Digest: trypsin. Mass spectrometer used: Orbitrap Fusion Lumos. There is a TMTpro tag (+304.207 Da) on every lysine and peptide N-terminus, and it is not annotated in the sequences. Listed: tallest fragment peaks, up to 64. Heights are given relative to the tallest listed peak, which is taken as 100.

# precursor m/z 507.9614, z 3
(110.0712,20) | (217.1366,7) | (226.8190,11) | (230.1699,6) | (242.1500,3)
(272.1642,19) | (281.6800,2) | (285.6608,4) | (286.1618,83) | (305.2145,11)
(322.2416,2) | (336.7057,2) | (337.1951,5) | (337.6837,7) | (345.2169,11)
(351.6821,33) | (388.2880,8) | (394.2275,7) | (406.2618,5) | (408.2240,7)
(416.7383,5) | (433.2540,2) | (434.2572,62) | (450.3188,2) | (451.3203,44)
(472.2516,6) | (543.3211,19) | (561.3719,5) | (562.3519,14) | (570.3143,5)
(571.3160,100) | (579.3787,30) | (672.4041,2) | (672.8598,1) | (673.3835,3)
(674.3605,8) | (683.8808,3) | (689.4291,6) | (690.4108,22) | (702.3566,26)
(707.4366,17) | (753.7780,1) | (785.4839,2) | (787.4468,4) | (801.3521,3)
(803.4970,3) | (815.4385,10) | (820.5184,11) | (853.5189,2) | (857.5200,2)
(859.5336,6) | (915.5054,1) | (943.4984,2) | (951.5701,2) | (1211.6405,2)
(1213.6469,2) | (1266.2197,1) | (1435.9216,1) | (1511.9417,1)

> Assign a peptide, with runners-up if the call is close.
EHMLQQK
Chance of being right: 0.99

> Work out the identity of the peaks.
{"451.3203": "y1", "579.3787": "y2", "707.4366": "y3", "820.5184": "y4", "951.5701": "y5", "434.2572": "b1", "571.3160": "b2", "286.1618": "b2^2", "702.3566": "b3", "351.6821": "b3^2", "815.4385": "b4", "408.2240": "b4^2", "943.4984": "b5", "472.2516": "b5^2", "561.3719": "y2-18", "562.3519": "y2-17", "281.6800": "y2-17^2", "689.4291": "y3-18", "690.4108": "y3-17", "803.4970": "y4-17", "406.2618": "a1", "543.3211": "a2", "674.3605": "a3", "787.4468": "a4", "915.5054": "a5", "242.1500": "internal-LQ", "110.0712": "immonium H", "305.2145": "whole tag"}